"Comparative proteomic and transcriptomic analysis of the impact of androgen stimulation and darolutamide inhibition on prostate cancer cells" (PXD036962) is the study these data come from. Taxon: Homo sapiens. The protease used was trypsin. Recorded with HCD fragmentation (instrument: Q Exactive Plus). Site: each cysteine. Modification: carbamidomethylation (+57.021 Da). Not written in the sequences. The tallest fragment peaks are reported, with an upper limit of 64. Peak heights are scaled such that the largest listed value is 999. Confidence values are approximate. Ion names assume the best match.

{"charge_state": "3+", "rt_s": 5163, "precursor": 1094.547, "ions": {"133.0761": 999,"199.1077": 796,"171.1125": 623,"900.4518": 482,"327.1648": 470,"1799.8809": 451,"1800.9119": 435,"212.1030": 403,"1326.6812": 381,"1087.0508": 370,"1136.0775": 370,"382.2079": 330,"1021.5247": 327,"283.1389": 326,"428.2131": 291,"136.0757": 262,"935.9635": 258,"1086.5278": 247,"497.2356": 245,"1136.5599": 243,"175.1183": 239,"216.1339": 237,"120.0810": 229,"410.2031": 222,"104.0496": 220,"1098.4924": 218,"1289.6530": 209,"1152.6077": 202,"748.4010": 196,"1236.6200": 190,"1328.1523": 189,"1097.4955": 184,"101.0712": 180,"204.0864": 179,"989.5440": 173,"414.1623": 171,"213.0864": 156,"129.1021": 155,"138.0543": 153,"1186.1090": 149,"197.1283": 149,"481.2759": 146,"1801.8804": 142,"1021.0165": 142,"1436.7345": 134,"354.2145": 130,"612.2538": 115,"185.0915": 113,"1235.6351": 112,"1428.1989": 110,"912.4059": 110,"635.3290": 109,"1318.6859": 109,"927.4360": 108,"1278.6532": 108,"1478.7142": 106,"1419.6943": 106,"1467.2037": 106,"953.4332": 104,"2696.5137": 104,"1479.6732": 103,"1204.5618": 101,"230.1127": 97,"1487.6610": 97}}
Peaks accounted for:
mz,ion
101.0712,imm(Q)
104.0496,imm(M)
120.0810,imm(F)
136.0757,imm(Y)
171.1125,a2+
175.1183,y1+
185.0915,internal DP-CO
199.1077,b2+
212.1030,internal PN
213.0864,internal DP
230.1127,internal QT
283.1389,internal PNA
327.1648,b3+
382.2079,internal PNAV
410.2031,b4-H2O+
414.1623,internal SDPN
428.2131,b4+
481.2759,internal PNAVV
497.2356,b5-H2O+
612.2538,b6-H2O+
635.3290,y5+
748.4010,y6+
900.4518,y14++
912.4059,b9+
927.4360,y15-NH3++
935.9635,y15++
989.5440,y8+
1021.0165,y17++
1021.5247,y17++ M+1
1086.5278,y18++
1136.0775,y19++
1152.6077,y9+
1289.6530,y10+
1326.6812,y23++
1419.6943,y11-NH3+
1436.7345,y11+
1799.8809,y14+
Potential peptides:
- (fo)-GIQTSDPNAVVMGLAPEHFHYQILNQAFR (prob. 90%)
Intensity explained: 65%
Cleavages seen: 17 of 28
Source protein: Haloacid dehalogenase-like hydrolase domain-containing protein 2 (HDHD2, Q9H0R4)
Observed mass: 3280.619 Da